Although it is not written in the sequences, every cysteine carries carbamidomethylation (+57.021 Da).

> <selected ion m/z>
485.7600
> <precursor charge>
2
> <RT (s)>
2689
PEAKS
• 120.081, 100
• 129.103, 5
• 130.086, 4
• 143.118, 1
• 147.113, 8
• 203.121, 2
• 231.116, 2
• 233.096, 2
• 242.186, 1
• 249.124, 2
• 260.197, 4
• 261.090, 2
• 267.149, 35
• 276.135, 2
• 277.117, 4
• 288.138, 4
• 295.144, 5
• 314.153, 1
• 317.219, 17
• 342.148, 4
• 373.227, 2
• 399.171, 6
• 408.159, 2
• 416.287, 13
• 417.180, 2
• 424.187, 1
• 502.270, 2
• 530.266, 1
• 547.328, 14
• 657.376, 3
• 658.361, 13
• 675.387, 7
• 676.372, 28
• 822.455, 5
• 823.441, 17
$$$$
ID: FFQ(deam)MVGLK (more likely than not, 70%) or FFQMVGLK at M+1 (less likely, 30%)
Deamidation and a 13C precursor both add about 1 Da.
Source protein: Parvalbumin alpha (PVALB, P20472); Location: 30-37; Observed mass: 969.505 Da
Explained peaks (top candidate): 147.113 y1 +K, 260.197 y2 +L, 317.219 y3 +G, 416.287 y4 +V, 547.328 y5 +M, 676.372 y6 +Q(deam), 823.441 y7 +F, 295.144 b2 +FF, 424.187 b3 +Q(deam), 129.103 y1-H2O, 130.086 y1-NH3, 242.186 y2-H2O, 267.149 a2, 203.121 internal-MV-CO, 231.116 internal-MV, 233.096 internal-Q(deam)M-CO, 249.124 internal-FQ(deam)-CO, 261.090 internal-Q(deam)M, 277.117 internal-FQ(deam), 288.138 internal-MVG, 408.159 internal-FQ(deam)M, 417.180 internal-Q(deam)MVG, 120.081 imm(F)

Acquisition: The sample is from Homo sapiens. Proteolytic enzyme: trypsin. These are HCD spectra.